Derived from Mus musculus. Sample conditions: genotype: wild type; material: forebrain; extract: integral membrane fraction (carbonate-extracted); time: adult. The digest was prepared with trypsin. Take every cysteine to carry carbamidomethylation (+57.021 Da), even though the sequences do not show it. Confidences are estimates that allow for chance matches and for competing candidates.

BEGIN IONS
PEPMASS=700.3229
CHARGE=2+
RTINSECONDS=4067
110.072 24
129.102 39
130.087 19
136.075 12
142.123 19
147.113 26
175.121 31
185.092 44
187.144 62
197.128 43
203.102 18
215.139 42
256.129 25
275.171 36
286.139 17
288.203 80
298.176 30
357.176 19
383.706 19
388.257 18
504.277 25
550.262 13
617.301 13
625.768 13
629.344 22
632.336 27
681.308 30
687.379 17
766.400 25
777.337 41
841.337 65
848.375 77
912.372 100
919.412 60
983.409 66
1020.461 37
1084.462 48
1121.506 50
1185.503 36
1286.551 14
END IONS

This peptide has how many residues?
A total of 12 residues.

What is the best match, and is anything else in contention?
ITTTAACMM[+15.9949]DLR
Estimated probability: 90%
Runners-up: ITTTAACM[+15.9949]MDLR - 10%

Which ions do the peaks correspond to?
175.121 [y1 +R] | 288.203 [y2 +L] | 550.262 [y4 +M[+15.9949]D] | 681.308 [y5 +M] | 841.337 [y6 +C] | 912.372 [y7 +A] | 983.409 [y8 +A] | 1084.462 [y9 +T] | 1185.503 [y10 +T] | 1286.551 [y11 +T] | 215.139 [b2 +IT] | 777.337 [y6-CH4SO] | 848.375 [y7-CH4SO] | 919.412 [y8-CH4SO] | 1020.461 [y9-CH4SO] | 1121.506 [y10-CH4SO] | 197.128 [b2-H2O] | 298.176 [b3-H2O] | 187.144 [a2] | 185.092 [internal TT-H2O] | 203.102 [internal TT]

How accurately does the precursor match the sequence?
The computed m/z is 700.3225; the error is therefore +0.5 ppm.

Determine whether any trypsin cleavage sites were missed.
There are none.

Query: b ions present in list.
b2.

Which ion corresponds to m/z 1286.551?
m/z 1286.551 is identified as y11, representing the last 11 residues (TTTAACMMDLR), charge 1+.